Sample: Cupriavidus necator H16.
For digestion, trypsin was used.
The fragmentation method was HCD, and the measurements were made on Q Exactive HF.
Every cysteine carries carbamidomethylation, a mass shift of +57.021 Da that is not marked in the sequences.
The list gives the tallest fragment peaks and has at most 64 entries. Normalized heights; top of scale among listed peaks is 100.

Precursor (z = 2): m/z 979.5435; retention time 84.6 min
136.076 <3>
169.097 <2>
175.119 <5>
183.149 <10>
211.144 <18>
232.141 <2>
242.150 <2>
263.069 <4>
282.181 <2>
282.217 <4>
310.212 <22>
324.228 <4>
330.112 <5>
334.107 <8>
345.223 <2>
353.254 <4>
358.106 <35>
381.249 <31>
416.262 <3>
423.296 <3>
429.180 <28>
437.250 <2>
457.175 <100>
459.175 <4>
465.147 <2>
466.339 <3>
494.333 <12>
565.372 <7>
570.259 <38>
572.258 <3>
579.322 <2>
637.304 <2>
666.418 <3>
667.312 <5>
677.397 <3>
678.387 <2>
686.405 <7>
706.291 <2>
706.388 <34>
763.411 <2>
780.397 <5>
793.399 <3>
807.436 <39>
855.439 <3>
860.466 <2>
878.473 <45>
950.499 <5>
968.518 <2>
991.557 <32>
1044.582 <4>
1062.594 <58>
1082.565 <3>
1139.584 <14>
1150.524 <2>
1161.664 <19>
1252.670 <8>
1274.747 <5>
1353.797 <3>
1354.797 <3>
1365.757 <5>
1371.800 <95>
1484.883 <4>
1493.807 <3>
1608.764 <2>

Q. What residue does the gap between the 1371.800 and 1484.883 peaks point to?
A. gap=113.083; residue=leucine or isoleucine (L/I); residue mass=113.084

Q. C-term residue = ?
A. R = arginine.

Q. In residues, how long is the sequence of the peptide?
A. Peptide length = 18 residues.

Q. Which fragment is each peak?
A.
* 175.12 = y1 +R
* 437.25 = y3 +YV
* 706.39 = y6 +PAT
* 807.44 = y7 +T
* 878.47 = y8 +A
* 991.56 = y9 +I
* 1062.59 = y10 +A
* 1161.66 = y11 +V
* 1274.75 = y12 +L
* 1371.80 = y13 +P
* 686.41 = y13 2+
* 1484.88 = y14 +L
* 860.47 = y8-H2O
* 1044.58 = y10-H2O
* 1353.80 = y13-H2O
* 677.40 = y13-H2O 2+
* 169.10 = int. PA
* 183.15 = int. LP-CO
* 211.14 = int. LP
* 310.21 = int. VLP
* 324.23 = int. LPL
* 381.25 = int. PLVA
* 423.30 = int. VLPL
* 494.33 = int. PLVAI
* 565.37 = int. PLVAIA
* 136.08 = imm. Y
* 1354.80 = y13-H2O iso1

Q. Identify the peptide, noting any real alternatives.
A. CDVVLPLVAIATPATYVR
Confidence: 0.99
Further peaks fit a co-eluting peptide: DMAM[Oxidation]QLLGNLFEYALGR (2+), giving y2 232.14, y3 345.22, y4 416.26, b4 465.15, y5 579.32, b6 706.29, y7 855.44, y8 968.52, y9 1082.57, y10 1139.58, y11 1252.67, y12 1365.76, y13 1493.81